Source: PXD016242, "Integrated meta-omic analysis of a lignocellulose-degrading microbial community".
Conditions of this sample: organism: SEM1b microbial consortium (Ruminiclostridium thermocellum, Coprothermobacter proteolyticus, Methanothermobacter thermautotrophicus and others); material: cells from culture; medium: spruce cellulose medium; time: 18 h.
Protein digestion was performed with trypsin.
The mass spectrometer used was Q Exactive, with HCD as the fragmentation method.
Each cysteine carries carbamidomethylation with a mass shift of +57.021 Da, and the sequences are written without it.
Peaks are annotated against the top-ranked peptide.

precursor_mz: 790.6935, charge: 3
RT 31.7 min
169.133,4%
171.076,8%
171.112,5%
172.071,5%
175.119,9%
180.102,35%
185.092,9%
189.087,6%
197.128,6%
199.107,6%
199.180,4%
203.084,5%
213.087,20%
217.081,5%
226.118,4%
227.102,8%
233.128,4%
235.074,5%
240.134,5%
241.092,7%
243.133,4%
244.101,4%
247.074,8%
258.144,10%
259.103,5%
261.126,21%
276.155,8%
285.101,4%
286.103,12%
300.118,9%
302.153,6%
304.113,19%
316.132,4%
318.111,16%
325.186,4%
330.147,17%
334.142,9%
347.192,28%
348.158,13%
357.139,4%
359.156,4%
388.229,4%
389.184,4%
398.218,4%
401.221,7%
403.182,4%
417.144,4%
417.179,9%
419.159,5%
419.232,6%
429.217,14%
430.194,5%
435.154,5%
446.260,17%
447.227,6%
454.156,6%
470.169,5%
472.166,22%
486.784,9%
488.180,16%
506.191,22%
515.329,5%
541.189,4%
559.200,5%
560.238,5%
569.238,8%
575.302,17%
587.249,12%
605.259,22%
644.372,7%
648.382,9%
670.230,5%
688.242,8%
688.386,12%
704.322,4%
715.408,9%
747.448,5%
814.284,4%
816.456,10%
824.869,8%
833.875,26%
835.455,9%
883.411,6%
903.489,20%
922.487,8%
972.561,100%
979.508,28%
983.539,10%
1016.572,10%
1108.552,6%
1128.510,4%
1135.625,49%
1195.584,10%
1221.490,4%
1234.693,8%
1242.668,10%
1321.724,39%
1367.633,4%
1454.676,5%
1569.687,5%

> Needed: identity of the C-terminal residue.
K (lysine).

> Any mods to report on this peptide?
None to report.

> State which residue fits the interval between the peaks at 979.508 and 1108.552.
The spacing of 129.044 matches glutamate (E), whose residue mass is 129.043.

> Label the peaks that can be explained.
171.076 b2-H2O+ | 189.087 b2+ | 258.144 y2-H2O+ | 276.155 y2+ | 286.103 b3-H2O+ | 300.118 internal PDS | 302.153 internal MAV | 304.113 b3+ | 318.111 internal DMA | 347.192 y3+ | 357.139 internal PDSG | 401.221 internal MAVV | 417.144 b4-H2O+ | 417.179 internal DMAV | 419.159 internal TDMA | 435.154 b4+ | 446.260 y4+ | 472.166 internal PDSGD | 488.180 b5-H2O+ | 506.191 b5+ | 559.200 internal PDSGDS | 575.302 y5+ | 587.249 b6-H2O+ | 605.259 b6+ | 688.386 y6+ | 704.322 b7+ | 824.869 y16-H2O++ | 833.875 y16++ | 835.455 y7+ | 883.411 y17++ | 922.487 y8+ | 979.508 y9+ | 1108.552 y10+ | 1195.584 y11+ | 1367.633 y13+ | 1569.687 y15+

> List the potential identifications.
STDMAVVPDSGDSEGSFIEVAEK
Confidence in the match: confident

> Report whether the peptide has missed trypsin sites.
No.